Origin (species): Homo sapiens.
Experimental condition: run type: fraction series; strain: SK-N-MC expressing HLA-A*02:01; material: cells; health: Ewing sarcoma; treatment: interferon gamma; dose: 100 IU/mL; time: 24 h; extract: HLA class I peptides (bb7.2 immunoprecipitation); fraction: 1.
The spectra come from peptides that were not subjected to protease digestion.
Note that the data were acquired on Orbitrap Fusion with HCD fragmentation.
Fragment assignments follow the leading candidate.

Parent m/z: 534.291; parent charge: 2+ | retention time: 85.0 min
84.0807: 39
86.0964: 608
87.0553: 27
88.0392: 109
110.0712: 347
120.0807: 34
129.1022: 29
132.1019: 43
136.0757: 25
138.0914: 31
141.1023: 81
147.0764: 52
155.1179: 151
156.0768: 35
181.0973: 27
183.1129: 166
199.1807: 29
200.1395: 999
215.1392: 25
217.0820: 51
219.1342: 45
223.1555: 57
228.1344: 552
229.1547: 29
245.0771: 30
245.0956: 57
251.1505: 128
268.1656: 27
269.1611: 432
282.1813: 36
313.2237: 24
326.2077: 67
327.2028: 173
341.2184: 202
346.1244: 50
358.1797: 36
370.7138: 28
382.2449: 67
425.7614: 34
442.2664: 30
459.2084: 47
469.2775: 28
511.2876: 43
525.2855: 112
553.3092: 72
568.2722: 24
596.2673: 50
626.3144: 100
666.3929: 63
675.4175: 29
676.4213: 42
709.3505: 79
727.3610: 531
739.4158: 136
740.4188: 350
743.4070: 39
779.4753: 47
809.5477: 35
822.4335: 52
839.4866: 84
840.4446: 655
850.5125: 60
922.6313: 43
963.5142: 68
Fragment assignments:
132.1019	y1 +L
269.1611	y2 +H
382.2449	y3 +I
511.2876	y4 +E
626.3144	y5 +D
727.3610	y6 +T
840.4446	y7 +L
228.1344	b2 +NL
341.2184	b3 +L
442.2664	b4 +T
251.1505	y2-H2O
709.3505	y6-H2O
822.4335	y7-H2O
87.0553	a1
200.1395	a2
313.2237	a3
525.2855	precursor-H2O++
215.1392	internal LT
217.0820	internal TD
245.0771	internal DE
346.1244	internal TDE
459.2084	internal LTDE
86.0964	imm. L/I
88.0392	imm. D
110.0712	imm. H
Interpretation: NLLTDEIHL
Match probability: 99%
Runners-up: none found
Monoisotopic mass: 1066.5659 Da; Bonds covered: 7 of 8; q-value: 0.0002; From protein: Microtubule-actin cross-linking factor 1, isoforms 6/7 (MACF1, O94854); Location: 676-684; Organism: Homo sapiens; Stretches of unproven order: N1-L2